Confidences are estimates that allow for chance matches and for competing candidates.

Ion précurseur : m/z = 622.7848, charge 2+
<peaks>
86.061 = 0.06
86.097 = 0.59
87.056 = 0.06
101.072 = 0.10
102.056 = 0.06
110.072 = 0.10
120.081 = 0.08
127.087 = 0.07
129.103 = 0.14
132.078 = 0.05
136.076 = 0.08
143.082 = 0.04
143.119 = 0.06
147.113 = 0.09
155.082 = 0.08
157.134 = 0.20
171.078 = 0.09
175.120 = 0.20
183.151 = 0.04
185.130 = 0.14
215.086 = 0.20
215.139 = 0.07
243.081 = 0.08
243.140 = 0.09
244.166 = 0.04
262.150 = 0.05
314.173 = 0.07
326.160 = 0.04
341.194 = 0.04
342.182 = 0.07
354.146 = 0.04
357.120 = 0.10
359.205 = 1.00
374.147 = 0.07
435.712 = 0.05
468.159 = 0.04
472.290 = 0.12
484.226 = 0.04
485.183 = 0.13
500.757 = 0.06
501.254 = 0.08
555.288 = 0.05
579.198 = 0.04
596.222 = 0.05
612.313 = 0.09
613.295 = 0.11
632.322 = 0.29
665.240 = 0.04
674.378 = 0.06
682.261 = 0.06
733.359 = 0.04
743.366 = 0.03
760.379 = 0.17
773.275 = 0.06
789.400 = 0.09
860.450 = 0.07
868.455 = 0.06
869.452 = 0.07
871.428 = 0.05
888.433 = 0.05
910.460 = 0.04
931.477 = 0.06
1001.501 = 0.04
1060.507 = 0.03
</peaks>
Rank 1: C(pyrocam)VNQQC(cam)IPSR
P(correct): 75%
Neutral mass: 1243.555 Da
Peak labels: 175.12 [y1+], 262.15 [y2+], 359.21 [y3+], 472.29 [y4+], 632.32 [y5+], 760.38 [y6+], 888.43 [y7+], 243.08 [b2+], 357.12 [b3+], 485.18 [b4+], 773.28 [b6+], 341.19 [y3-H2O+], 342.18 [y3-NH3+], 435.71 [y7-H2O++], 468.16 [b4-NH3+], 596.22 [b5-NH3+], 215.09 [a2+], 86.10 [imm. L/I], 87.06 [imm. N], 101.07 [imm. Q]

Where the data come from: Derived from Homo sapiens. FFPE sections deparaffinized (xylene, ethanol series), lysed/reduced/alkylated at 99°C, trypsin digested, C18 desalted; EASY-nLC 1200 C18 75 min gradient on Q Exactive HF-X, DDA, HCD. Proteins were digested with trypsin. Method used for fragmentation: HCD.